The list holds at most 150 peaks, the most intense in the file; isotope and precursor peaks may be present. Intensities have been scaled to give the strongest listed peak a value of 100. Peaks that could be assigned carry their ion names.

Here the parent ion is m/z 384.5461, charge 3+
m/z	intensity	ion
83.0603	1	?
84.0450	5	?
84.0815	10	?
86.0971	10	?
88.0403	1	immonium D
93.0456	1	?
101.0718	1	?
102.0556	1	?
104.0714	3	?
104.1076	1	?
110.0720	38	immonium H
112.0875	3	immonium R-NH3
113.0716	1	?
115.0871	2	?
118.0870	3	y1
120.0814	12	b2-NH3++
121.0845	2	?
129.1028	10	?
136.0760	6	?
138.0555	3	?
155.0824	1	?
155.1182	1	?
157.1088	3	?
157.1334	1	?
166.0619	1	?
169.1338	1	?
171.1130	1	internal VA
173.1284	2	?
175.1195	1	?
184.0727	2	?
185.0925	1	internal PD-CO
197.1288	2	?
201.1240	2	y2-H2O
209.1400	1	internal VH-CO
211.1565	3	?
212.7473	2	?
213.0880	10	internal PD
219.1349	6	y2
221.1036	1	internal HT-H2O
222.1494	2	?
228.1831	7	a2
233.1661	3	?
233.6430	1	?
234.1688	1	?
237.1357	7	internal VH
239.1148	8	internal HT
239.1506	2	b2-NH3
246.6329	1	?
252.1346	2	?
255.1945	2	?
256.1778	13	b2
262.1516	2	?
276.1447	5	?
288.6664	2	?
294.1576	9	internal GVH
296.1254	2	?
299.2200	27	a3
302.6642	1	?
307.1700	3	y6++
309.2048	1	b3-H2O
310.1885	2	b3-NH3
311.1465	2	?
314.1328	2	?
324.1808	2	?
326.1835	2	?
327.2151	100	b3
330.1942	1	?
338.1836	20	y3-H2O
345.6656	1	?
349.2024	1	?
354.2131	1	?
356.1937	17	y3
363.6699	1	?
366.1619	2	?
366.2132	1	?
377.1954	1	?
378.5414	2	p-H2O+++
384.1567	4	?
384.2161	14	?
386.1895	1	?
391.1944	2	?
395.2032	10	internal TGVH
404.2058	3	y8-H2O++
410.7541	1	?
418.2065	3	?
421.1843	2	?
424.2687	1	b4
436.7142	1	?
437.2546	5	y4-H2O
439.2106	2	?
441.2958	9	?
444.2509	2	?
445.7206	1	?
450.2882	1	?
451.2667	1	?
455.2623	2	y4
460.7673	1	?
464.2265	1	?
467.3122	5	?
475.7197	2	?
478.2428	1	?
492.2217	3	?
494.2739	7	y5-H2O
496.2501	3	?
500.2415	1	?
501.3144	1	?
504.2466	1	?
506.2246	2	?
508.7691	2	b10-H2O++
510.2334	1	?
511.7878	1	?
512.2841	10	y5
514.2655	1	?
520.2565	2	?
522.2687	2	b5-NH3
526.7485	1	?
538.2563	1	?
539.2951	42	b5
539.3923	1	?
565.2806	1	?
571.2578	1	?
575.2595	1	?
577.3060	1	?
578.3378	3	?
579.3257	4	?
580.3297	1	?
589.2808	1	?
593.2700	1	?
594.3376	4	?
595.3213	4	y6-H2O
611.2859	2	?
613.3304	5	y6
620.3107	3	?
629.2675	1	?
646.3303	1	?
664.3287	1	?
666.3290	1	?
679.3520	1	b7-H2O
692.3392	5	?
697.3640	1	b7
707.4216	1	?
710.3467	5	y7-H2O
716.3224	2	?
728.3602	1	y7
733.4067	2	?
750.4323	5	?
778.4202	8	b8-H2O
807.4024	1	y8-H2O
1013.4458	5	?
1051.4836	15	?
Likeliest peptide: RVAPDTGVHTV (0.99)
PTMs: none | Monoisotopic mass: 1150.6095 Da | Share of listed intensity explained: 62% | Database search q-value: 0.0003 | Species: Homo sapiens | Residues the ladder does not order: R1-V2

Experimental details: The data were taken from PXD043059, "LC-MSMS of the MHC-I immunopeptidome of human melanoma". Source organism: Homo sapiens. Conditions of this sample: extract: MHC class I immunoprecipitated peptides. No protease digestion was performed before the peptides were measured. The peptides were measured on orbitrap.